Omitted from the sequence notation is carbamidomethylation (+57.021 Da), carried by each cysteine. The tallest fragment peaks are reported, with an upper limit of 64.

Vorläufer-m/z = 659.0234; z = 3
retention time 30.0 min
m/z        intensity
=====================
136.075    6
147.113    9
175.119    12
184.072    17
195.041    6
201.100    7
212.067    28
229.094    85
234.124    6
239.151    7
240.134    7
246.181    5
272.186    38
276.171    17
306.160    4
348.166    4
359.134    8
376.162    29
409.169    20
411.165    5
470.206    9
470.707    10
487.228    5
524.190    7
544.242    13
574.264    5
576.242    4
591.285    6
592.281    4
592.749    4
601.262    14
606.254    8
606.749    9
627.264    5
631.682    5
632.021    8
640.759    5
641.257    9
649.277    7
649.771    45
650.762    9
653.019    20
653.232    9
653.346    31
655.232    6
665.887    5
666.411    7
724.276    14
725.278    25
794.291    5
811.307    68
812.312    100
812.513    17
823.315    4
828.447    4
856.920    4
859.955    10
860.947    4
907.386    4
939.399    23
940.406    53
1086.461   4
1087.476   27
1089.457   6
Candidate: QKGDTDM[Oxidation]GSKVPKDILVK (0.90)
Precursor error: +1.4 ppm
Intensity explained: 13%
Backbone bonds with an ion: 5 of 17
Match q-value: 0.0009
Measured neutral mass: 1974.048 Da
Order not shown by the fragments: Q1-K2, G3-D6, M7-V11, P12-L16
Ions assigned: 147.113 y1 | 246.181 y2 | 812.513 y7 | 665.887 y12²⁺ | 859.955 y16²⁺ | 239.151 b2-H2O | 240.134 b2-NH3 | 627.264 b6-H2O | 856.920 b16-NH3²⁺ | 653.019 parent-H2O³⁺ | 653.346 parent-NH3³⁺

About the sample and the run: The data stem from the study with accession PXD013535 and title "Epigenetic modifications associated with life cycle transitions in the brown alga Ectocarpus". Sample: Ectocarpus siliculosus. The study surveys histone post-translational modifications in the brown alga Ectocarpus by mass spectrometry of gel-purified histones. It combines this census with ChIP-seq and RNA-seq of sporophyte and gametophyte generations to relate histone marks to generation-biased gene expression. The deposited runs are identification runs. Recorded for this sample: strain: Ec32; material: histones from isolated nuclei; extract: acid-extracted histones, SDS-PAGE gel band, protease digest. Proteins were cut into peptides with trypsin. These are HCD spectra acquired on Q Exactive HF-X.